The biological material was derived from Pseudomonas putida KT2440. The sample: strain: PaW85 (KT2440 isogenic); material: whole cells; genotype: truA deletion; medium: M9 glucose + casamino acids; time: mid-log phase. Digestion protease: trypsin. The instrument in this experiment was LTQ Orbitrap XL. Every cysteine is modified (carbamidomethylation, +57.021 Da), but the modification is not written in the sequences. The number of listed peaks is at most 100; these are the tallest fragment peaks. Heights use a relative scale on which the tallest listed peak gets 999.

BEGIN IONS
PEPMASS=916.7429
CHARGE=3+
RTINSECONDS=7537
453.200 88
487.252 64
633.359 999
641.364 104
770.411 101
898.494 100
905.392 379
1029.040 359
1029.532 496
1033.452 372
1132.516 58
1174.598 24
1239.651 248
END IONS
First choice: NVGKMNAEDPDVGTGMVGAPACGDVMR (confidence 0.60)
Precursor neutral mass: 2747.207 Da
Fragment ions: 905.392 is y8; 453.200 is y8(2+); 1033.452 is y10; 1132.516 is y11